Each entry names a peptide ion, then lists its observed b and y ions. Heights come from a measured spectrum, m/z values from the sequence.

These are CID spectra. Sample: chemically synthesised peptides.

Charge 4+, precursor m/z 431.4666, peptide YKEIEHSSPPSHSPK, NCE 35
147.113	12	y_1
166.102	1	y_3²⁺
211.108	1	b_3²⁺
218.119	1	y_6³⁺
234.632	29	y_4²⁺
244.166	14	y_2
250.470	1	y_7³⁺
267.469	2	b_6³⁺
278.148	2	y_5²⁺
279.480	1	y_8³⁺
292.166	42	b_2
296.480	3	b_7³⁺
308.491	2	y_9³⁺
325.491	2	b_8³⁺
326.674	7	y_6²⁺
331.198	47	y_3
332.171	12	b_5²⁺
354.177	50	y_10³⁺
375.201	100	y_7²⁺
390.193	2	b_10³⁺
397.191	14	y_11³⁺
400.701	62	b_6²⁺
418.717	32	y_8²⁺
421.208	21	b_3
444.217	30	b_7²⁺
462.233	38	y_9²⁺
464.890	31	b_12³⁺
468.257	28	y_4
477.900	68	y_13³⁺
493.900	24	b_13³⁺
520.599	63	y_14³⁺
526.251	56	b_14³⁺
530.762	26	y_10²⁺
534.292	10	b_4
536.259	59	b_9²⁺
555.289	31	y_5
584.785	8	b_10²⁺
595.283	13	y_11²⁺
628.301	26	b_11²⁺
651.826	5	y_12²⁺
652.341	47	y_6
663.335	14	b_5
696.831	2	b_12²⁺
716.347	6	y_13²⁺
740.347	4	b_13²⁺
749.394	16	y_7
780.394	1	y_14²⁺
788.873	1	b_14²⁺
800.394	2	b_6
836.426	4	y_8
887.426	1	b_7
923.458	2	y_9
974.458	3	b_8
1060.517	1	y_10
1189.560	1	y_11

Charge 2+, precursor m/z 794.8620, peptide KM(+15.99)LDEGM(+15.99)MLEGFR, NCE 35
276.138	2	b_2
322.187	1	y_2
379.209	14	y_3
389.222	3	b_3
419.178	1	b_7²⁺
450.209	1	y_7²⁺
478.720	1	y_8²⁺
504.249	15	b_4
508.251	7	y_4
541.240	1	b_9²⁺
543.241	3	y_9²⁺
605.761	3	b_10²⁺
621.336	7	y_5
633.291	4	b_5
634.272	2	b_11²⁺
657.297	1	y_11²⁺
690.313	7	b_6
730.815	100	y_12²⁺
752.376	4	y_6
837.348	1	b_7
899.411	4	y_7
956.433	18	y_8
968.389	1	b_8
1081.473	3	b_9
1085.475	27	y_9
1200.502	11	y_10
1210.515	8	b_10
1267.537	1	b_11
1313.586	11	y_11
1414.605	3	b_12
1460.622	7	y_12

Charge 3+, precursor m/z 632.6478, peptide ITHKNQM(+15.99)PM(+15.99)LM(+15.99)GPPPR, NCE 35
185.116	1	y_3²⁺
215.139	4	b_2
233.642	3	y_4²⁺
262.153	3	y_5²⁺
272.172	5	y_2
335.671	4	y_6²⁺
352.198	7	b_3
369.224	10	y_3
392.213	3	y_7²⁺
435.219	13	b_7²⁺
465.730	2	y_8²⁺
466.277	18	y_4
480.293	9	b_4
483.745	7	b_8²⁺
514.257	100	y_9²⁺
523.299	43	y_5
557.263	22	b_9²⁺
587.775	29	y_10²⁺
651.804	4	y_11²⁺
670.334	26	y_6
687.322	14	b_11²⁺
708.825	14	y_12²⁺
715.833	18	b_12²⁺
722.394	11	b_6
764.359	9	b_13²⁺
772.873	51	y_13²⁺
783.418	21	y_7
812.886	4	b_14²⁺
841.402	74	y_14²⁺
861.412	4	b_15²⁺
869.430	43	b_7
891.926	10	y_15²⁺
930.454	4	y_8
966.483	1	b_8
1027.506	20	y_9
1113.518	1	b_9
1174.542	1	y_10
1373.637	1	b_11
1416.643	1	y_12

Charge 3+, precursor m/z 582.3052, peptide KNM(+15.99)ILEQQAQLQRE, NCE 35
243.145	6	b_2
252.136	1	b_4²⁺
273.156	2	y_4²⁺
304.162	48	y_2
308.678	5	b_5²⁺
337.185	7	y_5²⁺
372.704	10	y_6²⁺
373.199	11	b_6²⁺
390.181	4	b_3
432.220	68	y_3
436.733	23	y_7²⁺
437.229	23	b_7²⁺
500.762	24	y_8²⁺
501.258	71	b_8²⁺
503.265	25	b_4
536.776	77	b_9²⁺
545.304	85	y_4
565.283	27	y_9²⁺
600.806	36	b_10²⁺
616.349	45	b_5
621.826	14	y_10²⁺
657.348	89	b_11²⁺
673.363	88	y_5
678.367	4	y_11²⁺
721.377	67	b_12²⁺
744.400	66	y_6
745.391	62	b_6
799.428	100	b_13²⁺
808.907	12	y_13²⁺
872.458	15	y_7
873.450	21	b_7
1000.517	1	y_8
1001.508	14	b_8
1072.546	13	b_9
1129.560	1	y_9
1200.604	1	b_10
1313.688	1	b_11

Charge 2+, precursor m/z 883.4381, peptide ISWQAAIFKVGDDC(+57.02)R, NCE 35
335.150	84	y_2
387.203	2	b_3
425.198	1	y_7²⁺
450.177	25	y_3
515.261	4	b_4
523.295	2	b_9²⁺
555.274	2	y_9²⁺
565.203	7	y_4
586.298	5	b_5
590.793	3	y_10²⁺
601.340	2	b_11²⁺
622.225	53	y_5
626.311	3	y_11²⁺
657.336	18	b_6
690.340	9	y_12²⁺
716.367	2	b_13²⁺
721.293	44	y_6
770.420	13	b_7
783.380	28	y_13²⁺
796.382	1	b_14²⁺
826.896	28	y_14²⁺
849.388	45	y_7
917.488	9	b_8
996.457	100	y_8
1045.583	5	b_9
1109.541	54	y_9
1144.651	44	b_10
1180.578	51	y_10
1201.673	6	b_11
1251.615	40	y_11
1316.700	33	b_12
1379.674	5	y_12
1431.727	86	b_13
1565.753	1	y_13
1591.757	2	b_14
1652.785	1	y_14